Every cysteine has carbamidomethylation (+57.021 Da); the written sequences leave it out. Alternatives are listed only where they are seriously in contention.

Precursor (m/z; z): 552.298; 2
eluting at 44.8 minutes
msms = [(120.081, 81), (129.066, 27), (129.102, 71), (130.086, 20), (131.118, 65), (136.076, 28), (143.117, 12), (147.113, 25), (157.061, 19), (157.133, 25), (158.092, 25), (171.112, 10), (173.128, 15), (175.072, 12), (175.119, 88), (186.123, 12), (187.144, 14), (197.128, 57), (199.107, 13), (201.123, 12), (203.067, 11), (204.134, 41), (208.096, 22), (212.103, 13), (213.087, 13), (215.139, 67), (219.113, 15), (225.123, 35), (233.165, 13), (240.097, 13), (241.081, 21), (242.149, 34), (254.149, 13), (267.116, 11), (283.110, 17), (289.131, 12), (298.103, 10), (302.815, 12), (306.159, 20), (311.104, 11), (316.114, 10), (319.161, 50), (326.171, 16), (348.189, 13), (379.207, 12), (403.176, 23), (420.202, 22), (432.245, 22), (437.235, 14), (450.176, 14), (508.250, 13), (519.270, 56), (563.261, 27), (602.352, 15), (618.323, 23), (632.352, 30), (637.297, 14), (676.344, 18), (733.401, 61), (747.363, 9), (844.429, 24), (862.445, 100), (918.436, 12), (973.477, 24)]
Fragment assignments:
175.119 y1 +R
306.159 y2 +M
420.202 y3 +N
519.270 y4 +V
632.352 y5 +I
733.401 y6 +T
862.445 y7 +E
242.149 b2 +LQ
158.092 y1-17
289.131 y2-17
403.176 y3-17
844.429 y7-18
973.477 y8-17
225.123 b2-17
Shortlist:
1. LQETIVNMR, confident
PTMs: none
Molecular formula: C46H82N14O15S
Bonds covered: 7 of 8
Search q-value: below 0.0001
From protein: Iron-sulfur cluster transcriptional regulator (iscR, B4EZU9)
Measured neutral mass: 1102.581 Da
Stretches of unproven order: L1-Q2

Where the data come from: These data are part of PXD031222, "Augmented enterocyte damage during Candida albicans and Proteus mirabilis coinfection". The study covers Candida albicans and Proteus mirabilis HI4320. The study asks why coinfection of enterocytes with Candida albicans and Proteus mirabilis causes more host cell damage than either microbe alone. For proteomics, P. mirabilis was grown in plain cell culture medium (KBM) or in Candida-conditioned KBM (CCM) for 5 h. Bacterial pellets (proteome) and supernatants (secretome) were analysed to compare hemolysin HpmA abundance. Experimental condition: strain: HI4320; medium: KBM cell culture medium; treatment: none (unconditioned medium); time: 5 h. Proteolytic enzyme: trypsin. These spectra were measured on Q Exactive HF.